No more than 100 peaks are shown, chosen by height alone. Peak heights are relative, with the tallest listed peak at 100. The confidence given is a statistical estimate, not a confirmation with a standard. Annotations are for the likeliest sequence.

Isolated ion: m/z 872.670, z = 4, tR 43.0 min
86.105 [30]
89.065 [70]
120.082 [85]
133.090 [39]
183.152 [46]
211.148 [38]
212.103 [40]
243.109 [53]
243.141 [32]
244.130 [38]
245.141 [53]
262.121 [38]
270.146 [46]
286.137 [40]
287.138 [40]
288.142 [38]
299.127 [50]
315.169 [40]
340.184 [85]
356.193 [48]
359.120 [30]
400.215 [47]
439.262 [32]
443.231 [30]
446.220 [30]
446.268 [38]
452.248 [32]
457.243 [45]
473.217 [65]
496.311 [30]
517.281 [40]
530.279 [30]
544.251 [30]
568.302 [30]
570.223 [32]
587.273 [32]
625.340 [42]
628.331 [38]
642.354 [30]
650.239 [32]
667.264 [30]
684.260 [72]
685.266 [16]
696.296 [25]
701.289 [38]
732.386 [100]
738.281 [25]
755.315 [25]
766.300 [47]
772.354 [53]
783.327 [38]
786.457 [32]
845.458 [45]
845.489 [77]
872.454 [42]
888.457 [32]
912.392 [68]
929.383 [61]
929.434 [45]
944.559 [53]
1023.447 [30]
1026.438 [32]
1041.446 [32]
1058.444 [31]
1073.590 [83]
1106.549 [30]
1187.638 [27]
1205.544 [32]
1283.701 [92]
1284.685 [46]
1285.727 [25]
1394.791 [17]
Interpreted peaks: 446.268 [y3 +IE(+57.02)K] | 732.386 [y6 +SQA] | 845.458 [y7 +I] | 944.559 [y8 +V] | 1073.590 [y9 +E] | 1283.701 [y11 +PL] | 642.354 [y11^2+] | 1106.549 [y19^2+] | 243.109 [b2 +NQ] | 356.193 [b3 +L] | 457.243 [b4 +T] | 1205.544 [b12] | 315.169 [y2-H2O] | 628.331 [y5-NH3] | 625.340 [b6-H2O] | 1041.446 [b11-NH3] | 244.130 [int. SVG] | 262.121 [int. GGF] | 340.184 [int. EPL] | 359.120 [int. GDEG] | 473.217 [int. PNFN] | 120.082 [immonium F]
Sequence: NQLTSVGDEGGFAPNFNNNVEPLEVISQAIE(+57.02)K
P(correct): 35%
Other contenders: NQLTSVGDEGGFAPNFNNNVEPLEVISQAIEK(+57.02), probability 5%
Positional isomers that this scan does not fully resolve.

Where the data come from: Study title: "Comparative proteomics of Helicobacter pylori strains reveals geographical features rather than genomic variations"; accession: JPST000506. Experimental condition: organism: Helicobacter pylori. Enzyme: trypsin.